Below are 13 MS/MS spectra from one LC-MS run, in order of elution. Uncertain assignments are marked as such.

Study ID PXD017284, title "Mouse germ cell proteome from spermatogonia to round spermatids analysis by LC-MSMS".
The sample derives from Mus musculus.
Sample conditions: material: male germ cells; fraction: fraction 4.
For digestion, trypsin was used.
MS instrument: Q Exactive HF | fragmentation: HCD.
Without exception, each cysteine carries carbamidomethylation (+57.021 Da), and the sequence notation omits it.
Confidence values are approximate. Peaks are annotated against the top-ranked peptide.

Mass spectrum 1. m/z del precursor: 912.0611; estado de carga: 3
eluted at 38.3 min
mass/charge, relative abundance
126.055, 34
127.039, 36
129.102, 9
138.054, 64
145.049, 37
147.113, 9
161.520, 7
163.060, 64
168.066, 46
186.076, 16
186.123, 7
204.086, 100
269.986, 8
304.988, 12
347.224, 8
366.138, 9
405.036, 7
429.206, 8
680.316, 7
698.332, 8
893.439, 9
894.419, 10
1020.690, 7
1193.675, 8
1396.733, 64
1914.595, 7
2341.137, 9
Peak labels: none
Match: unidentified
Precursor neutral mass: 2733.161 Da

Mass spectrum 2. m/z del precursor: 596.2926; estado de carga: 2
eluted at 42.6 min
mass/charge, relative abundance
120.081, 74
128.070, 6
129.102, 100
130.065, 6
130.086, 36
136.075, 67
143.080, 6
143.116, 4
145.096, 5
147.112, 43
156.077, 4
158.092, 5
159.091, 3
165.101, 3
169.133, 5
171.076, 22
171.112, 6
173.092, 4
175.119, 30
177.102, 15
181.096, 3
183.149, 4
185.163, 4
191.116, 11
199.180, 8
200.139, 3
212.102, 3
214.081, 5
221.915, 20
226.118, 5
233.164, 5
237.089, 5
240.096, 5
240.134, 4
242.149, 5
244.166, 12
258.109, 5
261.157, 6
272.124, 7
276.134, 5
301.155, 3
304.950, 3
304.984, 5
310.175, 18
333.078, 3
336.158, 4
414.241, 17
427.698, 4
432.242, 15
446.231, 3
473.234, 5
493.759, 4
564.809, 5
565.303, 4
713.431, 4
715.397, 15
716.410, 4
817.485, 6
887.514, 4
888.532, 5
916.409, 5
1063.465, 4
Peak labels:
147.11	y1 +K
310.18	y2 +Y
473.23	y3 +Y
916.41	y6 +QEW
129.10	y1-H2O
130.09	y1-NH3
120.08	immonium F
136.08	immonium Y
159.09	immonium W
Match: KFQEWYYK
Probability: 45%
Precursor neutral mass: 1190.571 Da

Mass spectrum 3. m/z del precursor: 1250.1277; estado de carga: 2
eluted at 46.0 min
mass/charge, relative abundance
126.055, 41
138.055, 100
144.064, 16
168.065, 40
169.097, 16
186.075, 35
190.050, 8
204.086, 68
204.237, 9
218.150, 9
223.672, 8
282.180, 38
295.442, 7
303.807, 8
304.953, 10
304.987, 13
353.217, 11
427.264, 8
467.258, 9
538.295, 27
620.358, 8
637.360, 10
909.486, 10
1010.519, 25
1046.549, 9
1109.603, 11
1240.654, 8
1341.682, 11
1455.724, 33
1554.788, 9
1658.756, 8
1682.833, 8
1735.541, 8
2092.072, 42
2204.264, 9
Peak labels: none
Match: unassigned
Precursor neutral mass: 2498.241 Da

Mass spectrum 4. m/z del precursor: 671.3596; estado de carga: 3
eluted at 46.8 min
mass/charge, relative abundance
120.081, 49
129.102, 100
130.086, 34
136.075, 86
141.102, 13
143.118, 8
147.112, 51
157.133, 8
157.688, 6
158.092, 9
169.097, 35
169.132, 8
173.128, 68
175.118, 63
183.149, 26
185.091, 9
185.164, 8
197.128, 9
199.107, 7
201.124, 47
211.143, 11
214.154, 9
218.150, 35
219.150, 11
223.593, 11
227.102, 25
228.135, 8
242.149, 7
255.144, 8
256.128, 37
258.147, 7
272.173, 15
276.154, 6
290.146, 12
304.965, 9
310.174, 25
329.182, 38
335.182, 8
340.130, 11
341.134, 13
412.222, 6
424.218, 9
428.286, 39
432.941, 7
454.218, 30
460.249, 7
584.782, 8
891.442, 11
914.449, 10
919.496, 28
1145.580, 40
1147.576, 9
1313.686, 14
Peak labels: none
Match: not identified
Precursor neutral mass: 2011.057 Da

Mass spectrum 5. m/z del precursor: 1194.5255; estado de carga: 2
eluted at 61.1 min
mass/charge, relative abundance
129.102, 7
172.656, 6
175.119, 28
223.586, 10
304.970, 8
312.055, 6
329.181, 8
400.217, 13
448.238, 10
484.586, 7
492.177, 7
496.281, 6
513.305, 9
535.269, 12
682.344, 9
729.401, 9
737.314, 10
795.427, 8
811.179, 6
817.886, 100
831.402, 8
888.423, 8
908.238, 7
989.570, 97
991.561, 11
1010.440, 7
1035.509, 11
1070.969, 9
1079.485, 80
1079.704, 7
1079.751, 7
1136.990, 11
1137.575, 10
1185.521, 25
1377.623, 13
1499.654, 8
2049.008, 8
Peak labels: none
Match: not identified
Precursor neutral mass: 2387.036 Da

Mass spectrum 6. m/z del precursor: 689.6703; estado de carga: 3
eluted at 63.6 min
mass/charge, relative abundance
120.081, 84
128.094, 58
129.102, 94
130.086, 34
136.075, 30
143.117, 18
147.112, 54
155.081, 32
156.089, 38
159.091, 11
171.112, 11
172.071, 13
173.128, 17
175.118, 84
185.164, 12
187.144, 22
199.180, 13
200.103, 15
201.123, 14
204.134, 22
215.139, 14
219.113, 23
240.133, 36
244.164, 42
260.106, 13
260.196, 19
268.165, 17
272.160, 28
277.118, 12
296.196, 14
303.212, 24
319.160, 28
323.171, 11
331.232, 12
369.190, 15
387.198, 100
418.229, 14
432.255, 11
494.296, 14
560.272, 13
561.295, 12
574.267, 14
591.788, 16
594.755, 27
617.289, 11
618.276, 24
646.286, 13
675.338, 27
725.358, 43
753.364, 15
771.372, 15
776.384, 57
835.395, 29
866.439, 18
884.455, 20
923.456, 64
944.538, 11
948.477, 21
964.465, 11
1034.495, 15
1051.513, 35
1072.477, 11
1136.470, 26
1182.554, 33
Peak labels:
175.12	y1 +R
387.20	y3 +PD
835.40	y7
948.48	y8 +L
172.07	b2 +NG
753.36	b7
560.27	b11++
369.19	y3-H2O
964.47	b10-H2O
120.08	immonium F
Match: NGMHSLIATGHLFSVDPDR
Probability: 80%
Precursor neutral mass: 2065.989 Da

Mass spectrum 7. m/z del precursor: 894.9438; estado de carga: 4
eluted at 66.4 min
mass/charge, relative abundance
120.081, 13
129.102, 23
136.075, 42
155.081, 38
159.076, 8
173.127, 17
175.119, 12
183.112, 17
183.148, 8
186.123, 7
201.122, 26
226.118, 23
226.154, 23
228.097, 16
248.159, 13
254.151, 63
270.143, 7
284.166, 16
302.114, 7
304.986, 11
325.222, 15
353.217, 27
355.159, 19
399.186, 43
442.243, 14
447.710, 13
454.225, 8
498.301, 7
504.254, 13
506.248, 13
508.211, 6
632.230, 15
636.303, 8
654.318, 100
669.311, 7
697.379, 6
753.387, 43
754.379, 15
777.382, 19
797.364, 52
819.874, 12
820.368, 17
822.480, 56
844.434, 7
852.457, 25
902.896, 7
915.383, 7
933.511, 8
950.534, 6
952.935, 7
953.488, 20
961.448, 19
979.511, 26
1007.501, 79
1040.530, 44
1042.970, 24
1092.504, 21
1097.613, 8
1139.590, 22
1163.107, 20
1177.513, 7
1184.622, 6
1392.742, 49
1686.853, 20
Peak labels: none
Match: unidentified
Precursor neutral mass: 3575.746 Da

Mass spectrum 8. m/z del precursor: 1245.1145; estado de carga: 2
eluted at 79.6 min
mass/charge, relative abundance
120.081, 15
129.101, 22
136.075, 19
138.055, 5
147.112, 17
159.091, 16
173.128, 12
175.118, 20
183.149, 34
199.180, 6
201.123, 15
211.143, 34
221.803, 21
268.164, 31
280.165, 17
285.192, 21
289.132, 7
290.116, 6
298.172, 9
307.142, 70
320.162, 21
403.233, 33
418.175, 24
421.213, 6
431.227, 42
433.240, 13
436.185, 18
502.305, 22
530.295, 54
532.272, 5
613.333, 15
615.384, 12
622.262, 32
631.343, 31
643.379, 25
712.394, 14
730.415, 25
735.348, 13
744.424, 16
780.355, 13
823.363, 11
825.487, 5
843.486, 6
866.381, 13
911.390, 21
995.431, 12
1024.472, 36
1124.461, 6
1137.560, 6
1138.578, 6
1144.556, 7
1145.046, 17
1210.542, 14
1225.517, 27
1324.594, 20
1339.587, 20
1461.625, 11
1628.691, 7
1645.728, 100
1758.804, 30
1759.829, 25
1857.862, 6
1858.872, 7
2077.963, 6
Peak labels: none
Match: no peptide assigned
Precursor neutral mass: 2488.214 Da

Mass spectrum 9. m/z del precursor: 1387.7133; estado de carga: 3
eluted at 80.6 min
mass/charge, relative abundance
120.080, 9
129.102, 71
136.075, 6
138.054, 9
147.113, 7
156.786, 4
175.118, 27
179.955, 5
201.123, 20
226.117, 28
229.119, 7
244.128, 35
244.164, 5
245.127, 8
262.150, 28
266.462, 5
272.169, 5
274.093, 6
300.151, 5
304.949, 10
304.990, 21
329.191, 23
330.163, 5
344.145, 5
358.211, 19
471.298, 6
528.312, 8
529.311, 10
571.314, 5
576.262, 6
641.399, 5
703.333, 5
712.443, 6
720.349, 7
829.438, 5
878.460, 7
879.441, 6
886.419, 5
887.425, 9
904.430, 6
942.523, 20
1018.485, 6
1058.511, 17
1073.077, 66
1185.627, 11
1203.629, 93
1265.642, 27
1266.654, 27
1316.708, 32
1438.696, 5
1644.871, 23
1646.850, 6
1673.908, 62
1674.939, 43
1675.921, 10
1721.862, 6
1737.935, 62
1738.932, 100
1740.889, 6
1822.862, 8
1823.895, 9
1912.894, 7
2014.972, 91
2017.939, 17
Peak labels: none
Match: not identified
Precursor neutral mass: 4160.118 Da

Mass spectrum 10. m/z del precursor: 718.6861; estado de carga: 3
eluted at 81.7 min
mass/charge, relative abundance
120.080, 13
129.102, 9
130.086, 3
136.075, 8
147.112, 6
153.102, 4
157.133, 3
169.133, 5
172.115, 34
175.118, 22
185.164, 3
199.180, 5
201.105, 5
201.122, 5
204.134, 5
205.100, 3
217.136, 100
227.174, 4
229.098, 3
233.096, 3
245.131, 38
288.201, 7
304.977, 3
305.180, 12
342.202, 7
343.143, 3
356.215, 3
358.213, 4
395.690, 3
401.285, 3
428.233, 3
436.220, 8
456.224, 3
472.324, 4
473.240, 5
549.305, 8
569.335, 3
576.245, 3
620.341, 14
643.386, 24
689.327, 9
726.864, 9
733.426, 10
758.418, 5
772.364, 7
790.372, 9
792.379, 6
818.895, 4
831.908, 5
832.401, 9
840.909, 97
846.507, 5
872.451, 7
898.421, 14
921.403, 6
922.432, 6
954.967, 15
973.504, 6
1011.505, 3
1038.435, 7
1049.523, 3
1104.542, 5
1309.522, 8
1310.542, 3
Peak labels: none
Match: unassigned
Precursor neutral mass: 2153.036 Da

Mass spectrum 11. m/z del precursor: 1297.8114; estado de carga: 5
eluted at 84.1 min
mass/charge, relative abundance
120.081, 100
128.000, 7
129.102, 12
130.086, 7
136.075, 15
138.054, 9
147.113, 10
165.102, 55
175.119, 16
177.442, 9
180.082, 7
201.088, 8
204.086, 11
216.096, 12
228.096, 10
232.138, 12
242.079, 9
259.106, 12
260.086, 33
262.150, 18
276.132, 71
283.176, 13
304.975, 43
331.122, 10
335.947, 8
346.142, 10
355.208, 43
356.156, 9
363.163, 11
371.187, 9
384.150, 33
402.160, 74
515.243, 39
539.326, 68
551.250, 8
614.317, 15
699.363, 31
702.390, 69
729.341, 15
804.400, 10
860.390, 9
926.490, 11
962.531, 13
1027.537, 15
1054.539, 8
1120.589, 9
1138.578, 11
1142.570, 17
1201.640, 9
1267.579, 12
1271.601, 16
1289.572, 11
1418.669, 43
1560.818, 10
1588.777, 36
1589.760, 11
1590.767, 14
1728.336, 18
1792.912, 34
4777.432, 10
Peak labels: none
Match: no confident match
Precursor neutral mass: 6484.021 Da

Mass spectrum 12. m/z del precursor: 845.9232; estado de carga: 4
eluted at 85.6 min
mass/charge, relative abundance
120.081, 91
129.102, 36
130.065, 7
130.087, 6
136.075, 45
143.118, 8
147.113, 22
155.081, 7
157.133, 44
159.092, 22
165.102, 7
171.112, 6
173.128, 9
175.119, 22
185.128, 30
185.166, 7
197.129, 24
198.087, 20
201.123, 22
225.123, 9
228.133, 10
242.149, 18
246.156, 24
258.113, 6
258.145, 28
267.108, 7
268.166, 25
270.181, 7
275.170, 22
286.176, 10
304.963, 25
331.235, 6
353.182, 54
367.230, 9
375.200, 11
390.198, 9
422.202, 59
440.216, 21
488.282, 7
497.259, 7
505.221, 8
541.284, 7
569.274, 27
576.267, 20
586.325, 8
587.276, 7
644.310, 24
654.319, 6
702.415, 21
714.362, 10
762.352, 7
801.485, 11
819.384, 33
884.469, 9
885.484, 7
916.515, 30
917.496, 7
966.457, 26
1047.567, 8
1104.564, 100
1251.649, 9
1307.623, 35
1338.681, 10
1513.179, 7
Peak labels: none
Match: unidentified
Precursor neutral mass: 3379.664 Da

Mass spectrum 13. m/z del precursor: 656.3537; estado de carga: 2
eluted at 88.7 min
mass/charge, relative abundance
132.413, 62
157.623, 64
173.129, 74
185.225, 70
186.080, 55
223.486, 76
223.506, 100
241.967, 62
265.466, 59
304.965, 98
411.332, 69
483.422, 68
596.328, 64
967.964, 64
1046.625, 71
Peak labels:
596.33	y5
Match: KMNRSVSLTIY
Probability: 45%
Precursor neutral mass: 1310.693 Da